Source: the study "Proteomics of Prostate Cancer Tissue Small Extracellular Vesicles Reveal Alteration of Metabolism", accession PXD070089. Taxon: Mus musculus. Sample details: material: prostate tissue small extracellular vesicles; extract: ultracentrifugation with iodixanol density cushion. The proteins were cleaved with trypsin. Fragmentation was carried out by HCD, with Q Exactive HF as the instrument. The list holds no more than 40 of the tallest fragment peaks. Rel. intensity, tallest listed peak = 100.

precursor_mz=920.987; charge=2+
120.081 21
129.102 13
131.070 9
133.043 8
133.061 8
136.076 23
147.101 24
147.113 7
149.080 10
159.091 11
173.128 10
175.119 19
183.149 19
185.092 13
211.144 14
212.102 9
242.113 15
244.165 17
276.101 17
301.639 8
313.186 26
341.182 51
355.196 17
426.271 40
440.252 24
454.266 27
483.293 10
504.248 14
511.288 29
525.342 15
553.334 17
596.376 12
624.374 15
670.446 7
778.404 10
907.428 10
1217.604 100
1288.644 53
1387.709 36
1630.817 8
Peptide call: LPSGVVAPNVEAFGAAWR 90%
PTMs: none | Elemental formula: C85H129N23O23 | Calculated monoisotopic mass: 1839.9632 Da | Bonds covered: 7 of 17 | Stretches of unproven order: L1-P2, S3-G4, P8-E11, A12-W17
Peaks accounted for:
175.119 y1
778.404 y7
1217.604 y11
1288.644 y12
1387.709 y13
1630.817 y16
211.144 b2
355.196 b4
454.266 b5
553.334 b6
624.374 b7
183.149 a2
426.271 a5
525.342 a6
596.376 a7
185.092 int(PS)
212.102 int(PN)
242.113 int(PSG)
341.182 int(PSGV)
440.252 int(PSGVV)
511.288 int(PSGVVA)
120.081 immonium F
159.091 immonium W